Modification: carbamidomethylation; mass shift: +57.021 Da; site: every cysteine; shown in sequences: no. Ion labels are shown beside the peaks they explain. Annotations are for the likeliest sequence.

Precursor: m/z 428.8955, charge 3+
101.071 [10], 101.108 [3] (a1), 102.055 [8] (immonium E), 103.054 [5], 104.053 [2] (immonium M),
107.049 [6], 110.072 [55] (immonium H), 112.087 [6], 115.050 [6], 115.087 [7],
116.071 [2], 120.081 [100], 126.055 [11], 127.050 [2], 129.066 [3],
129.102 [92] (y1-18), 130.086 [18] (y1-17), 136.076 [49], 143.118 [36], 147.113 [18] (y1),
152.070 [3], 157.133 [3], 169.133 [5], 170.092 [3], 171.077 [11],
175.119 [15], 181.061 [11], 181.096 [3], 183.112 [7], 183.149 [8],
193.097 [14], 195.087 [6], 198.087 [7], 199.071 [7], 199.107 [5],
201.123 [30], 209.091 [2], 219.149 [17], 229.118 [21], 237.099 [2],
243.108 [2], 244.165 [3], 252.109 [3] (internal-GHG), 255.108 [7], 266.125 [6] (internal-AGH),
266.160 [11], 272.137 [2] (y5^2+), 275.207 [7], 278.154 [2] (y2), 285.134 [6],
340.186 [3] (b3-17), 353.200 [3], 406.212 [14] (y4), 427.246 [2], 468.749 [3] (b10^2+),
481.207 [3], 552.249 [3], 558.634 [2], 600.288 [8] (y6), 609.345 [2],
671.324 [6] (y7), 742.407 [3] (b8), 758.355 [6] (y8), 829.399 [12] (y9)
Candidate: KVEVASAGHGAMK - 99%
Elemental formula: C54H93N17O17S
Theoretical neutral mass: 1283.6656 Da
Precursor error: -0.7 ppm
Share of listed intensity explained: 36%
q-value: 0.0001
Protein match: Wdr1p (NCU00650, Q7SI02)
Location: 464-476
Species: Neurospora crassa
Order taken from the database: K1-V4

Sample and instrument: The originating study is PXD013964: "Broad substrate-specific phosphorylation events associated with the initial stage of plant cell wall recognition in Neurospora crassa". Biological source: Neurospora crassa. The sample: strain: FGSC 2489; genotype: wild type; medium: Vogel's salts, pre-grown on 2% sucrose; treatment: glucomannodextrins; dose: 2 mM; time: 2 minute. Enzyme: trypsin. MS/MS acquired on Q Exactive.